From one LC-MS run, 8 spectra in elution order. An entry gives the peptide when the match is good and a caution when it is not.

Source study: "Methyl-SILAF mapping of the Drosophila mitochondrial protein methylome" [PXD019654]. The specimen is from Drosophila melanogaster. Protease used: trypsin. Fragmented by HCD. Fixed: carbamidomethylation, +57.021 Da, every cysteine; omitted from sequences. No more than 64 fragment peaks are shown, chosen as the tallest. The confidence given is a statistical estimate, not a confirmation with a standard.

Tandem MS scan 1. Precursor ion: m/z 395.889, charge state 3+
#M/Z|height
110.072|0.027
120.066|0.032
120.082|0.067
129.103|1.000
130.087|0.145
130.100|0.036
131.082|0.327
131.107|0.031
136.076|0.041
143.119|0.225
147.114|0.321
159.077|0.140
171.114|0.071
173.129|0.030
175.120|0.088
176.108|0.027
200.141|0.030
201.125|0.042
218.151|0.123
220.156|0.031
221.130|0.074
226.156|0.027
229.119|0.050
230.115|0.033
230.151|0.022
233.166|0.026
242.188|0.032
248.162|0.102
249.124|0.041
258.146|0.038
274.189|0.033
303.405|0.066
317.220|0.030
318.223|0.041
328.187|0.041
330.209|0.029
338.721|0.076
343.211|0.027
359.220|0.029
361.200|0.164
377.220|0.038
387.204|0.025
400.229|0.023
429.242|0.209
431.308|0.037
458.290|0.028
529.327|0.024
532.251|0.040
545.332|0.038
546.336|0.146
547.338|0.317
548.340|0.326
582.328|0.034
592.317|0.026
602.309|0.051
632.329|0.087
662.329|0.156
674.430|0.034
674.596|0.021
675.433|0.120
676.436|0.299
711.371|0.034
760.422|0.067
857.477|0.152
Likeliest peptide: SAAVPKDQIEK (99%)
Explained peaks: 147.114 (y1), 632.329 (y5), 760.422 (y6), 857.477 (y7), 429.242 (y7++), 159.077 (b2), 230.115 (b3), 129.103 (y1-H2O), 130.087 (y1-NH3), 258.146 (y2-H2O), 131.082 (a2), 582.328 (int. PKDQI), 711.371 (int. PKDQIE)

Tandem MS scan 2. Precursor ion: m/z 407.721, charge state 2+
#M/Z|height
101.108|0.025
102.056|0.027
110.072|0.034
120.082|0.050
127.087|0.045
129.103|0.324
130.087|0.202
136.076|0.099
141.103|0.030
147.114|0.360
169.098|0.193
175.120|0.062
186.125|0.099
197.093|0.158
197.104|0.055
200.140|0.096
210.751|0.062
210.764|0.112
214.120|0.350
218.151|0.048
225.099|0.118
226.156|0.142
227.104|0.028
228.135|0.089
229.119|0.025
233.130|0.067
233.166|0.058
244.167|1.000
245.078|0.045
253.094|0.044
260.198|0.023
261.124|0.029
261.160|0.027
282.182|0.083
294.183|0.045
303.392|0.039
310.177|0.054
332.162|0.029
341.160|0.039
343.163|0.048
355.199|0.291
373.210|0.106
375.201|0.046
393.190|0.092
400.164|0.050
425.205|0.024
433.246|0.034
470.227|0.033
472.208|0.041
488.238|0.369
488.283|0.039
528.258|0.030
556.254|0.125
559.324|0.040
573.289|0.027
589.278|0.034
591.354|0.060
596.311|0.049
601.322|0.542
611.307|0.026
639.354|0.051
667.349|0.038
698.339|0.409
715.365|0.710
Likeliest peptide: VNIDEPK (99%)
Explained peaks: 147.114 (y1), 244.167 (y2), 373.210 (y3), 488.238 (y4), 601.322 (y5), 715.365 (y6), 214.120 (b2), 129.103 (y1-H2O), 130.087 (y1-NH3), 226.156 (y2-H2O), 355.199 (y3-H2O), 470.227 (y4-H2O), 698.339 (y6-NH3), 197.093 (b2-NH3), 310.177 (b3-NH3), 425.205 (b4-NH3), 186.125 (a2), 200.140 (int. NI-CO), 227.104 (int. EP), 228.135 (int. NI), 229.119 (int. ID), 245.078 (int. DE), 343.163 (int. NID), 472.208 (int. NIDE), 101.108 (imm(K)), 102.056 (imm(E))

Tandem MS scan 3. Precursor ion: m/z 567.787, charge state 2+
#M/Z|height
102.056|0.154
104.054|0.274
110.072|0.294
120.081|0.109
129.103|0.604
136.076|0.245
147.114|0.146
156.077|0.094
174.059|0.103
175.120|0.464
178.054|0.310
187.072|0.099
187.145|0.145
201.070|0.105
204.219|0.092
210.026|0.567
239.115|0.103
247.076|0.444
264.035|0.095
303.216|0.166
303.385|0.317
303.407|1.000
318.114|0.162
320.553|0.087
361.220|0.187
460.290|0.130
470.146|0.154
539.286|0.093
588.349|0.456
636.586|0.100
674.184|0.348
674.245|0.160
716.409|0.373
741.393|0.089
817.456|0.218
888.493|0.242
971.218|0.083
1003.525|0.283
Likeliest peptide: MDATQQVSVR (99%)
Explained peaks: 175.120 (y1), 361.220 (y3), 460.290 (y4), 588.349 (y5), 716.409 (y6), 817.456 (y7), 888.493 (y8), 1003.525 (y9), 247.076 (b2), 318.114 (b3), 104.054 (imm(M))

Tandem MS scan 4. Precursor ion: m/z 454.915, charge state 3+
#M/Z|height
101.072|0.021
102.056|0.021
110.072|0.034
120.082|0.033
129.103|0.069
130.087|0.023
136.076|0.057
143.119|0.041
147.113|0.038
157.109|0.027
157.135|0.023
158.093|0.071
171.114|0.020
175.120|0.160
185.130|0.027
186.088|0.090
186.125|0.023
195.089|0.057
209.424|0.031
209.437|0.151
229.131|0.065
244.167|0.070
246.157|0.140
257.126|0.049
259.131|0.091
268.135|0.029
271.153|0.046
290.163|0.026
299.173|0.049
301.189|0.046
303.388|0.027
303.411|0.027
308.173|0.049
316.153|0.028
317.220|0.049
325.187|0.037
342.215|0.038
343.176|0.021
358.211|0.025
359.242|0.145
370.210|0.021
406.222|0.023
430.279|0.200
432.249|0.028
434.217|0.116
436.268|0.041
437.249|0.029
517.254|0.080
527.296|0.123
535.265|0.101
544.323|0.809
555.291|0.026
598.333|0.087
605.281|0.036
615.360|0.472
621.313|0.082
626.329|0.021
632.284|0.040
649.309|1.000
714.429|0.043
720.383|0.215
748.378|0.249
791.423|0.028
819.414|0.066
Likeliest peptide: RNYTNVANALAR (99%)
Explained peaks: 175.120 (y1), 246.157 (y2), 359.242 (y3), 430.279 (y4), 544.323 (y5), 615.360 (y6), 714.429 (y7), 271.153 (b2), 434.217 (b3), 535.265 (b4), 268.135 (b4++), 649.309 (b5), 748.378 (b6), 819.414 (b7), 157.109 (y1-H2O), 158.093 (y1-NH3), 229.131 (y2-NH3), 342.215 (y3-NH3), 527.296 (y5-NH3), 598.333 (y6-NH3), 517.254 (b4-H2O), 259.131 (b4-H2O++), 632.284 (b5-NH3), 316.153 (b5-H2O++), 406.222 (a3), 621.313 (a5), 720.383 (a6), 791.423 (a7), 143.119 (int. VA-CO), 157.135 (int. AL-CO), 171.114 (int. VA), 185.130 (int. AL), 186.088 (int. AN), 257.126 (int. ANA), 299.173 (int. NAL), 370.210 (int. ANAL), 136.076 (imm(Y))

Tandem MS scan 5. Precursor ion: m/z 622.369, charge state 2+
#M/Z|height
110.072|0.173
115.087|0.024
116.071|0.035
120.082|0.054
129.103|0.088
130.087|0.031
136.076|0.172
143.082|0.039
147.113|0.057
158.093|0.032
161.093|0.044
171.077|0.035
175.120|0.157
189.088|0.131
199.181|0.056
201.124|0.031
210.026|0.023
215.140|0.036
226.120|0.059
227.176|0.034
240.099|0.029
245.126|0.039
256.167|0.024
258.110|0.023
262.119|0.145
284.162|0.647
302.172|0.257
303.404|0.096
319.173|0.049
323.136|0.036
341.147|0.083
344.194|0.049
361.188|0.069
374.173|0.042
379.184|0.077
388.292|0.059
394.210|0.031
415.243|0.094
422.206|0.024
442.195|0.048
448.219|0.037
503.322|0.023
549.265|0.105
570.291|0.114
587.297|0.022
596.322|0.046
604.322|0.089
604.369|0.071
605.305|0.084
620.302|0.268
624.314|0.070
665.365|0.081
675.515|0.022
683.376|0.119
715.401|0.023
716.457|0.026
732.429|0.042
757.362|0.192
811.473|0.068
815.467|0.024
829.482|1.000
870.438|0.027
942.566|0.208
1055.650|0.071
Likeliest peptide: STILPQTDKLK (99%)
Explained peaks: 147.113 (y1), 388.292 (y3), 503.322 (y4), 604.369 (y5), 732.429 (y6), 829.482 (y7), 415.243 (y7++), 942.566 (y8), 1055.650 (y9), 189.088 (b2), 302.172 (b3), 129.103 (y1-H2O), 130.087 (y1-NH3), 715.401 (y6-NH3), 811.473 (y7-H2O), 171.077 (b2-H2O), 284.162 (b3-H2O), 161.093 (a2), 199.181 (int. IL-CO), 215.140 (int. TI), 226.120 (int. PQ), 227.176 (int. IL), 442.195 (int. PQTD), 570.291 (int. PQTDK), 683.376 (int. PQTDKL)

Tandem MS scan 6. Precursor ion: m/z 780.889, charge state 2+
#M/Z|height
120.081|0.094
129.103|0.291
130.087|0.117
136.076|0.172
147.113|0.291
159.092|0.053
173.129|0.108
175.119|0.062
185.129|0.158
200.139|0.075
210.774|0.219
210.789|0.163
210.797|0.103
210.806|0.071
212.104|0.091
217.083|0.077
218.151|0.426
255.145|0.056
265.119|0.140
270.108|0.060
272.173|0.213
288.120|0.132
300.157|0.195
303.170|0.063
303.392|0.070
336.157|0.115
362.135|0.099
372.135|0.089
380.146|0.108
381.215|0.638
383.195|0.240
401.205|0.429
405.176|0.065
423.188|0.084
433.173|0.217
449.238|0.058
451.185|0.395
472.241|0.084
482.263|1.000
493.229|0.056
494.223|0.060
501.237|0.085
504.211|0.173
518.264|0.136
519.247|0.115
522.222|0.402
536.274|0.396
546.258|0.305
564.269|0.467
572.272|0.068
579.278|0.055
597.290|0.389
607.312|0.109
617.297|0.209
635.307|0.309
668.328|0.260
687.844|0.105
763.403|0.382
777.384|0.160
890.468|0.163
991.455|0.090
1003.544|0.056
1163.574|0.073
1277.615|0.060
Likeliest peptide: REDYAVEQIFYK (60%)
Explained peaks: 147.113 (y1), 991.455 (b8), 129.103 (y1-H2O), 130.087 (y1-NH3), 423.188 (b7-H2O++), 617.297 (b10-H2O++), 120.081 (imm(F)), 136.076 (imm(Y))

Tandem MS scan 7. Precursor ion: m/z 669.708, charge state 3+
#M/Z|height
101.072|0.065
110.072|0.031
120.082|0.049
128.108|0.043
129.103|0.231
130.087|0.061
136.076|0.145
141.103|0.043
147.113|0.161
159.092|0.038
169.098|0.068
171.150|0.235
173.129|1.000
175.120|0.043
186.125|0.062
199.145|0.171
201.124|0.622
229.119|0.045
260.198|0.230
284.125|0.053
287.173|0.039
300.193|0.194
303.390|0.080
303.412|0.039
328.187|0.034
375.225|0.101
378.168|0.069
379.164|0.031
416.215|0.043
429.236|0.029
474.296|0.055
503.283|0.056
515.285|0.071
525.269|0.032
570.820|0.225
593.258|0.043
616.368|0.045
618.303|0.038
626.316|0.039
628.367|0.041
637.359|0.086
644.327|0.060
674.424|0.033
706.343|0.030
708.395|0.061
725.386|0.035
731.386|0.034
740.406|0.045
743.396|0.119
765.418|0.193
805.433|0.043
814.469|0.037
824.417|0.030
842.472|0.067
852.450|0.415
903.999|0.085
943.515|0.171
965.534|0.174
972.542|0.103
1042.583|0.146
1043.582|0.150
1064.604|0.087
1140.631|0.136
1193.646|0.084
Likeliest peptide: TVVVETGKEVISGAYVDLK (99%)
Explained peaks: 147.113 (y1), 260.198 (y2), 375.225 (y3), 474.296 (y4), 637.359 (y5), 708.395 (y6), 765.418 (y7), 852.450 (y8), 965.534 (y9), 1064.604 (y10), 1193.646 (y11), 740.406 (y14++), 903.999 (y17++), 201.124 (b2), 300.193 (b3), 814.469 (b8), 943.515 (b9), 1042.583 (b10), 129.103 (y1-H2O), 130.087 (y1-NH3), 173.129 (a2), 186.125 (int. GK), 229.119 (int. VE), 287.173 (int. TGK), 328.187 (int. VVE), 378.168 (int. YVD), 379.164 (int. SGAY), 416.215 (int. ETGK), 429.236 (int. VVET), 136.076 (imm(Y))
Likely co-fragmented peptide: VVPADQLLGEAVK (2+), giving 199.145 (b2), 503.283 (y5), 616.368 (y6), 972.542 (y9), 1043.582 (y10), 1140.631 (y11)

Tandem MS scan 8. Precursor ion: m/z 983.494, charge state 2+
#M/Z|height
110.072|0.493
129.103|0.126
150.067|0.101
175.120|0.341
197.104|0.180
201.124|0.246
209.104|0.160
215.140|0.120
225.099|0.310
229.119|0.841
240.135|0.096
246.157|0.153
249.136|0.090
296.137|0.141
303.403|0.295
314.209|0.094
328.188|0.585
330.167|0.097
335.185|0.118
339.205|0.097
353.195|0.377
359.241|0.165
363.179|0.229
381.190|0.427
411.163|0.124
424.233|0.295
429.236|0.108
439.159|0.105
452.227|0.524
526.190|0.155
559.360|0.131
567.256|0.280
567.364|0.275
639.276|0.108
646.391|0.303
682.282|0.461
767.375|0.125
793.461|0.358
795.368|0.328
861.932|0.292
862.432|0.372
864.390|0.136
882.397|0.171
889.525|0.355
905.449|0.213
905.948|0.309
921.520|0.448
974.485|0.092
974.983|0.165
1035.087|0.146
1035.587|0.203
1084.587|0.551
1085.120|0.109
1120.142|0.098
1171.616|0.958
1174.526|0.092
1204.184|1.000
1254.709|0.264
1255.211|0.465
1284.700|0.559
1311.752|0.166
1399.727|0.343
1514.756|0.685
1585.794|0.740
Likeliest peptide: GVSHADDLSYQFSSLLAR (99%)
Explained peaks: 175.120 (y1), 246.157 (y2), 359.241 (y3), 559.360 (y5), 646.391 (y6), 793.461 (y7), 921.520 (y8), 1084.587 (y9), 1171.616 (y10), 1284.700 (y11), 1399.727 (y12), 1514.756 (y13), 1585.794 (y14), 861.932 (y15++), 905.449 (y16++), 381.190 (b4), 452.227 (b5), 567.256 (b6), 682.282 (b7), 795.368 (b8), 882.397 (b9), 363.179 (b4-H2O), 864.390 (b9-H2O), 129.103 (a2), 353.195 (a4), 424.233 (a5), 767.375 (a8), 974.485 (precursor-H2O++), 974.983 (precursor-NH3++), 197.104 (int. SH-CO), 201.124 (int. LS), 209.104 (int. HA), 225.099 (int. SH), 229.119 (int. DL), 296.137 (int. SHA), 314.209 (int. SLL), 411.163 (int. SHAD), 439.159 (int. HADD), 110.072 (imm(H)), 862.432 (y15++ 13C), 905.948 (y16++ 13C)